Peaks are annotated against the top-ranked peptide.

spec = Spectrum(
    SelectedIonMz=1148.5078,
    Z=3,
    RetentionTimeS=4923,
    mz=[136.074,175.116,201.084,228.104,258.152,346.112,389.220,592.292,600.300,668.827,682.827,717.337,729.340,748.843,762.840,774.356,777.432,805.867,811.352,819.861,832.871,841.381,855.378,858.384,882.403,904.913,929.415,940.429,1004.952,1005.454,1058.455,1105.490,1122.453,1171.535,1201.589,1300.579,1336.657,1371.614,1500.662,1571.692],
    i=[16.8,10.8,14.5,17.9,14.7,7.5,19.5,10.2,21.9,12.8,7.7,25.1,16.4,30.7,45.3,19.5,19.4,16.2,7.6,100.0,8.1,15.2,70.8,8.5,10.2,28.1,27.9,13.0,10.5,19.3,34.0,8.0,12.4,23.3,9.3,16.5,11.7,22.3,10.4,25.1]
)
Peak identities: [(175.12, "y1"), (1122.45, "y10"), (777.43, "b4"), (389.22, "b4++"), (1201.59, "b8"), (682.83, "b9++"), (762.84, "b10++"), (819.86, "b11++"), (855.38, "b12++"), (904.91, "b13++"), (940.43, "b14++"), (1004.95, "b15++"), (258.15, "y2-CH4SO"), (600.30, "y6-CH4SO"), (729.34, "y7-CH4SO"), (858.38, "y8-CH4SO"), (929.42, "y9-CH4SO"), (1058.46, "y10-CH4SO"), (1171.54, "y11-CH4SO"), (1300.58, "y12-CH4SO"), (1371.61, "y13-CH4SO"), (1500.66, "y14-CH4SO"), (1571.69, "y15-CH4SO"), (592.29, "b8-H2O++"), (811.35, "b11-NH3++"), (201.08, "int(AE)"), (346.11, "int(C[+57.0215]NA)"), (136.07, "imm. Y"), (1005.45, "b15++ iso1")]
Call: [+229.1629]-LRYDSYSSYC[+57.0215]NAVAEAEIEAEEGGVEM[+15.9949]R
Posterior probability: 0.90
Other candidates: none
Elemental formula: C142[13C]4H224N37[15N]O54S2 | Precursor mass error: -13.9 ppm | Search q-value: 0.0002

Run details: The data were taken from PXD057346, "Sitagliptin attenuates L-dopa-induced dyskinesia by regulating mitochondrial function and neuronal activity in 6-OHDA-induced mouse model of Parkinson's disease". The sample analysed here came from Mus musculus. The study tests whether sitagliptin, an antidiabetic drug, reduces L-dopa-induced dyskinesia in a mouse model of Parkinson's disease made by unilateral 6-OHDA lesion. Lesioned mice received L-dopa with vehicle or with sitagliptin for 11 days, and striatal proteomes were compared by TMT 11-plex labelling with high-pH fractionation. Striatal proteins digested on S-Trap with trypsin/LysC, TMT 11-plex labelled, pooled, high-pH reversed-phase fractionated into 24 fractions; nanoLC on C18 with Orbitrap Exploris 240 plus FAIMS Pro (CV -45/-60), HCD MS/MS. The sample: run type: fraction series; material: striatum; mixed conditions: vehicle + L-dopa and sitagliptin + L-dopa; fraction: fraction 05. Enzyme: trypsin. The mass spectrometer used was Orbitrap Exploris 240, with HCD as the fragmentation method.